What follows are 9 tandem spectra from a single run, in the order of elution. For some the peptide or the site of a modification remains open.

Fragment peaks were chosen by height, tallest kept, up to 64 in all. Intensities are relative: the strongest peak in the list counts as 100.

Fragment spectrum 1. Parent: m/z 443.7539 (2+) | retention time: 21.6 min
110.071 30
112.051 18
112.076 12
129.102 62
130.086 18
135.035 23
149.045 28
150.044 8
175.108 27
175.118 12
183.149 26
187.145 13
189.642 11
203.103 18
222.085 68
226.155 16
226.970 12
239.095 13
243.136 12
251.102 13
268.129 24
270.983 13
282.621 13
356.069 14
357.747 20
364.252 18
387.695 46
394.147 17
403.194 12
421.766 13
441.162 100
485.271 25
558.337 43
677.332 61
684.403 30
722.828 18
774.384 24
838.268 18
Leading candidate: not identified

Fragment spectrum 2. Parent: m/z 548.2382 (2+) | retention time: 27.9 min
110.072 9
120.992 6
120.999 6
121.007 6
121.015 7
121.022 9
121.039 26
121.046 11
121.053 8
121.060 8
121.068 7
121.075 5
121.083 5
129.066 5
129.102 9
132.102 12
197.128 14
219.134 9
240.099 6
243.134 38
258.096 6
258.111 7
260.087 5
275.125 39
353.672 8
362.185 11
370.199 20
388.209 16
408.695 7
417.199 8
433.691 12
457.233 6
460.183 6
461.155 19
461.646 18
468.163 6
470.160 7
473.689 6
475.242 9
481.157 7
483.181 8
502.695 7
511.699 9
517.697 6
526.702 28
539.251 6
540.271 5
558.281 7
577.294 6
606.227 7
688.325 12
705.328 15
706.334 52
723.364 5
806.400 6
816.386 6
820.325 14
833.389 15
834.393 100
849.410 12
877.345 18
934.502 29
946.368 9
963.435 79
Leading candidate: HHEDSVDGSL - 90%
Mass error: -0.9 ppm
Interpreted peaks: {"110.072": "imm H", "132.102": "y1+", "219.134": "y2+", "275.125": "b2+", "473.689": "b9-H2O++", "606.227": "b5+", "820.325": "b7+", "877.345": "b8+", "946.368": "b9-H2O+"}

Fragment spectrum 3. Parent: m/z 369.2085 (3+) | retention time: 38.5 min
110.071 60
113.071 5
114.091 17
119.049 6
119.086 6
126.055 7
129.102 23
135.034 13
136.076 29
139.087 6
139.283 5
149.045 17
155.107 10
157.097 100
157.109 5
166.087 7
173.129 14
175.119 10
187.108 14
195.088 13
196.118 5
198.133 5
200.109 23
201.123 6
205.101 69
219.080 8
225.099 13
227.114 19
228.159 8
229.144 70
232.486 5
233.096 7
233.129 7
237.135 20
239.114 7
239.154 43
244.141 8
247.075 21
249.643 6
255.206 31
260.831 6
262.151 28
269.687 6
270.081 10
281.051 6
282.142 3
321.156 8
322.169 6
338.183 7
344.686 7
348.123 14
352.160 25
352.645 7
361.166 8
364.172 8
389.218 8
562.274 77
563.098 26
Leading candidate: unknown

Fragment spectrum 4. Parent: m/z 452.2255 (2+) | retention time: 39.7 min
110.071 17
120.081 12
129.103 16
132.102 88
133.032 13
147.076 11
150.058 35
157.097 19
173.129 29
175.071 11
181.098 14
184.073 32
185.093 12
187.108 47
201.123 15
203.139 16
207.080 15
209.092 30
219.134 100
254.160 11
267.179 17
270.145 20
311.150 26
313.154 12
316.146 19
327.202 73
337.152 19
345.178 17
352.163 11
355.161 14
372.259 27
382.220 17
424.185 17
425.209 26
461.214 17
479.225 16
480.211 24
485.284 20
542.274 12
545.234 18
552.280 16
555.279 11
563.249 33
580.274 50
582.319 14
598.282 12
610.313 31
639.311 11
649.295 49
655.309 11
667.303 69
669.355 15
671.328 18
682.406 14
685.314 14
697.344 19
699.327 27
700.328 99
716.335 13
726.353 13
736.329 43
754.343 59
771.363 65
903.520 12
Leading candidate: QPSPSTSSL - 85%
Mass error: +2.1 ppm
Interpreted peaks: {"132.102": "y1+", "201.123": "y2-H2O+", "209.092": "b2-NH3+", "219.134": "y2+", "313.154": "b3+", "479.225": "b5-H2O+", "480.211": "b5-NH3+", "580.274": "b6-H2O+", "598.282": "b6+", "667.303": "b7-H2O+", "685.314": "b7+", "754.343": "b8-H2O+"}

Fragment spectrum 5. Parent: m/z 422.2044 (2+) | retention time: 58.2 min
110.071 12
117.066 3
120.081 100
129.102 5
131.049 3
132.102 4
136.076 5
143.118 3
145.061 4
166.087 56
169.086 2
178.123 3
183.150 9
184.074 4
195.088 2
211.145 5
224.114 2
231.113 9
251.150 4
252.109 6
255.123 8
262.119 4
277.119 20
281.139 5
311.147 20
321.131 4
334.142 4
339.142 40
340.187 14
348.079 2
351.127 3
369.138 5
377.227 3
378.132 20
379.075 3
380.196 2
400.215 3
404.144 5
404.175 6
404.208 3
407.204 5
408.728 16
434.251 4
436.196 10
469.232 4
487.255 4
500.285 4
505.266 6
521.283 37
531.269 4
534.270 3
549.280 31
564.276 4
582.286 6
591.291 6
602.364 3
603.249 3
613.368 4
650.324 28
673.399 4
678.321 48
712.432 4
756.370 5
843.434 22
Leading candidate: SGGHPLEF - 90%
Mass error: +2.3 ppm
Interpreted peaks: {"110.071": "imm H", "117.066": "a2+", "120.081": "imm F", "145.061": "b2+", "166.087": "y1+", "183.150": "int. PL-CO", "184.074": "b3-H2O+", "195.088": "int. GH", "211.145": "int. PL", "252.109": "int. GGH", "277.119": "y2-H2O+", "311.147": "a4+", "321.131": "b4-H2O+", "339.142": "b4+", "340.187": "int. PLE", "436.196": "b5+", "487.255": "y4-H2O+", "505.266": "y4+", "521.283": "a6+", "531.269": "b6-H2O+", "549.280": "b6+", "650.324": "a7+", "678.321": "b7+", "756.370": "y7+"}

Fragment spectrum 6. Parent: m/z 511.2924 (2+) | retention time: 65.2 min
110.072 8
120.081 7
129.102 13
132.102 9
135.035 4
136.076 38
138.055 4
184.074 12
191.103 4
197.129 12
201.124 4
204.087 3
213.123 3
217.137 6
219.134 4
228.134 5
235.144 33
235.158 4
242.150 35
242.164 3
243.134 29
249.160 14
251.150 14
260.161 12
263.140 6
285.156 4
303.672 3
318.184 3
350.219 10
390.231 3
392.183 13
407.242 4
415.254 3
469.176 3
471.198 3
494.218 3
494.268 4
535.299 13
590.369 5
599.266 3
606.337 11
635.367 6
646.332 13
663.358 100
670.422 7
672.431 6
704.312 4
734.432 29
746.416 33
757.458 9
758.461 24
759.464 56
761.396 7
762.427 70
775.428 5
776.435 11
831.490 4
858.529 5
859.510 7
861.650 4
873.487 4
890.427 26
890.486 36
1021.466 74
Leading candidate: IHVGQAGVQI - 99%
Mass error: -1.4 ppm
Interpreted peaks: {"110.072": "imm H", "132.102": "y1+", "228.134": "int. AGV", "242.150": "y2-H2O+", "243.134": "y2-NH3+", "251.150": "b2+", "260.161": "y2+", "285.156": "int. VGQ", "303.672": "b6++", "350.219": "b3+", "407.242": "b4+", "535.299": "b5+", "606.337": "b6+", "635.367": "a7+", "646.332": "b7-NH3+", "663.358": "b7+", "734.432": "a8+", "762.427": "b8+", "890.486": "b9+"}

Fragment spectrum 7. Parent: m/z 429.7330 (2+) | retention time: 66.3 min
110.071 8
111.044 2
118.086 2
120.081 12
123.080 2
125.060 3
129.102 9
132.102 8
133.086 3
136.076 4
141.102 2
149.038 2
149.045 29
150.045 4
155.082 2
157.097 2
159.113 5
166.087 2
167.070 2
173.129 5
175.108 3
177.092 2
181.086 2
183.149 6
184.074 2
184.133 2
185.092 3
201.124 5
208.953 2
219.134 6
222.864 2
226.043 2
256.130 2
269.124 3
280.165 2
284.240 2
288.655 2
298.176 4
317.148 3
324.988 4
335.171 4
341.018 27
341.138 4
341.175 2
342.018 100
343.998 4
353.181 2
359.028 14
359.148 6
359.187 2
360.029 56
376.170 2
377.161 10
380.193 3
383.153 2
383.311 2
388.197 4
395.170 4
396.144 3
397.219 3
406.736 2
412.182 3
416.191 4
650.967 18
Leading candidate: not identified

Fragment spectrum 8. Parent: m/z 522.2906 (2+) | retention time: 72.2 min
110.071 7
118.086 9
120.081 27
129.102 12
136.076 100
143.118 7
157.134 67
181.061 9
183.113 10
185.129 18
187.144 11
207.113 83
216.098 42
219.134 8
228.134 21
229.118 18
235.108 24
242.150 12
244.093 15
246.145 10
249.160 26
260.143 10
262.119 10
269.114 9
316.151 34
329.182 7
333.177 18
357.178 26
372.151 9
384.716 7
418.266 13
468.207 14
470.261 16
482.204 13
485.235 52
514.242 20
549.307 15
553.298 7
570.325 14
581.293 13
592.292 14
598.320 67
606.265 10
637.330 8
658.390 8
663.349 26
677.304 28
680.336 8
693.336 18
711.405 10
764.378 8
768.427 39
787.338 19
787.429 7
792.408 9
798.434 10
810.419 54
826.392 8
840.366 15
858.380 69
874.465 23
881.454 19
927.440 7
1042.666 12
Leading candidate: IQNEIISQV - 98%
Mass error: +0.7 ppm
Interpreted peaks: {"118.086": "y1+", "228.134": "y2-H2O+", "229.118": "y2-NH3+", "242.150": "b2+", "246.145": "y2+", "316.151": "y3-NH3+", "333.177": "y3+", "468.207": "b4-NH3+", "485.235": "b4+", "570.325": "a5+", "581.293": "b5-NH3+", "598.320": "b5+", "711.405": "b6+", "798.434": "b7+"}
Another precursor seems to contribute: YAFNMKATV (2+, m/z 522.76): y2+ 219.134, b2+ 235.108, y4+ 418.266, y5+ 549.307, y6+ 663.349, y7+ 810.419, b7+ 826.392, y8+ 881.454, b8+ 927.440

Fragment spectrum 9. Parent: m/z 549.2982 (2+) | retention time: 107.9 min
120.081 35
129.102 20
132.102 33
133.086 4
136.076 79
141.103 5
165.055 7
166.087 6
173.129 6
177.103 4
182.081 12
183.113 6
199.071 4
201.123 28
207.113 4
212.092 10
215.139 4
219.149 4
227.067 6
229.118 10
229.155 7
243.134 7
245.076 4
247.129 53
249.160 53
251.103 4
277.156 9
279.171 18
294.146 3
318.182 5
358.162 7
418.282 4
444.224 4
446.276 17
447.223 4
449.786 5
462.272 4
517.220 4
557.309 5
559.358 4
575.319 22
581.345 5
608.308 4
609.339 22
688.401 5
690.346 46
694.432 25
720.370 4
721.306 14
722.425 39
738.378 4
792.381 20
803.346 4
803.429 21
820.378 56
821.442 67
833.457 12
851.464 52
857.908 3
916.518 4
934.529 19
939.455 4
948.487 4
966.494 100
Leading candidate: YLKGFLEDL - 95%
Mass error: +1.3 ppm
Interpreted peaks: {"120.081": "imm F", "132.102": "y1+", "136.076": "imm Y", "215.139": "int. LE-CO", "227.067": "int. ED-H2O", "229.118": "y2-H2O+", "243.134": "int. LE", "245.076": "int. ED", "247.129": "y2+", "249.160": "a2+", "277.156": "b2+", "318.182": "int. GFL", "358.162": "y3-H2O+", "446.276": "int. LKGF", "447.223": "int. GFLE", "462.272": "b4+", "581.345": "a5+", "609.339": "b5+", "694.432": "a6+", "722.425": "b6+", "803.429": "y7-H2O+", "821.442": "y7+", "833.457": "b7-H2O+", "851.464": "b7+", "916.518": "y8-H2O+", "934.529": "y8+", "948.487": "b8-H2O+", "966.494": "b8+"}

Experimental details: This sample is of Homo sapiens origin. Sample conditions: material: primary tumor tissue (colon); clinical group: colorectal adenocarcinoma; extract: HLA class I peptides (W6/32 immunoprecipitation). Digestion enzyme: none used. The instrument used was Orbitrap Ascend.